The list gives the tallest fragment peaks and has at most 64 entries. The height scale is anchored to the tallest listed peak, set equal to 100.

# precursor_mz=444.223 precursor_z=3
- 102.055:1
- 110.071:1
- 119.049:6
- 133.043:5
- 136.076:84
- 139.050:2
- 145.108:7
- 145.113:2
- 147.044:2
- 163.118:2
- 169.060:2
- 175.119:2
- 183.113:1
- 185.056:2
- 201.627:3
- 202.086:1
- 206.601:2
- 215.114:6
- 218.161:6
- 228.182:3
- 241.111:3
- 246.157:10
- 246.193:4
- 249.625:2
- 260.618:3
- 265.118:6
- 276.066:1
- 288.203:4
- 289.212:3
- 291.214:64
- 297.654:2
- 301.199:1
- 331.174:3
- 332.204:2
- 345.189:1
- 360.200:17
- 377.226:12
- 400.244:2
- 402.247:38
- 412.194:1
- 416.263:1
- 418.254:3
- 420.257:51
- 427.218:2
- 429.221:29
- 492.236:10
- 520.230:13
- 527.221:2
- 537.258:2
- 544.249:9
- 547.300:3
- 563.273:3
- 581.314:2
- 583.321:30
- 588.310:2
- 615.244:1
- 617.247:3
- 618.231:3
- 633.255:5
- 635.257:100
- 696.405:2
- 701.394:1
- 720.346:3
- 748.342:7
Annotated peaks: 291.214 = y1; 420.257 = y2; 583.321 = y3; 696.405 = y4; 246.157 = b1; 360.200 = b2; 520.230 = b3; 635.257 = b4; 748.342 = b5; 402.247 = y2-H2O; 201.627 = y2-H2O^2+; 617.247 = b4-H2O; 618.231 = b4-NH3; 218.161 = a1; 332.204 = a2; 492.236 = a3; 720.346 = a5; 276.066 = int(C(+57.02)D); 102.055 = imm. E; 133.043 = imm. C(cam); 136.076 = imm. Y; 145.108 = intact tag
Sequence: (+144.10)-TNC(+57.02)DLYEK(+144.10) (prob. 0.99)
Chemical formula: C51[13C]6H91N13[15N]2O19S | Calculated monoisotopic mass: 1329.6478 Da | Share of listed intensity explained: 76% | Source protein: Albumin (Alb, P07724) | Position in protein: 414-421 | Protein's organism: Mus musculus | Measured neutral mass: 1329.647 Da | Stretches of unproven order: none

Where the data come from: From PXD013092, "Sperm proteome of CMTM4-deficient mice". Sample source (organism): Mus musculus. Recorded for this sample: material: sperm; itraq mix: Cmtm4 knockout and wild type. Digestion was done with trypsin. Instrument of acquisition: Q Exactive.